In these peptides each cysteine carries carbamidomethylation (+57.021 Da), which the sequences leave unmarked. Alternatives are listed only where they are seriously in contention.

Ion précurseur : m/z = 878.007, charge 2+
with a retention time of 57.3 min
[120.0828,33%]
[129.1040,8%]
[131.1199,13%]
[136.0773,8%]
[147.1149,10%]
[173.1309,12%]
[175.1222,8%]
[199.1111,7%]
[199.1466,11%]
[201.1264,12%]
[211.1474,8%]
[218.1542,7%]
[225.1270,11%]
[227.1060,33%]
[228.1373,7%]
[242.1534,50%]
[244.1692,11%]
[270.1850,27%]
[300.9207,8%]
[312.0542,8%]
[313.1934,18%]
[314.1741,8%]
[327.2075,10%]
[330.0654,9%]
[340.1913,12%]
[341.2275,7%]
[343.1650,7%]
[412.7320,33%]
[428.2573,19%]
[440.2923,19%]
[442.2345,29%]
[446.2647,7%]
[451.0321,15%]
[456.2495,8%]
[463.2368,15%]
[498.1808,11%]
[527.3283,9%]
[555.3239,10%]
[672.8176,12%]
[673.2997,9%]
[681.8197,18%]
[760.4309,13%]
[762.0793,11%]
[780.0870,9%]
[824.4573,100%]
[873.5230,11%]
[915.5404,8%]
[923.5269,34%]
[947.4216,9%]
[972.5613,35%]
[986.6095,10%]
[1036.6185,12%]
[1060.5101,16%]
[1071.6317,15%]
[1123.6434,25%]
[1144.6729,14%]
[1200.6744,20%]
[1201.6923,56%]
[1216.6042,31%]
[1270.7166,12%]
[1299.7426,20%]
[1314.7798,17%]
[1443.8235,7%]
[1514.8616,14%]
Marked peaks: {"y1": 175.1222, "a5": 428.2573, "b5": 456.2495, "a6": 527.3283, "b6": 555.3239, "y9": 915.5404, "y10": 972.5613, "y11": 1071.6317, "y12": 1200.6744, "y13": 1299.7426}
Leading candidate: LGEGVVEVGGLAVIGTER, good, 90%
PTMs: none | Elemental formula: C76H131N21O26 | Calculated mass: 1753.9574 Da | Share of listed intensity explained: 14% | Backbone bonds with an ion: 6 of 17 | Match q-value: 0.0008 | Protein match: Protein translocase subunit SecA (secA, A0A2X0R1Y7) | Residues: 494-511 | Taxon: Brochothrix thermosphacta | Precursor neutral mass: 1753.999 Da

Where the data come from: The digest was prepared with trypsin. Which instrument and fragmentation? Q Exactive HF-X and HCD.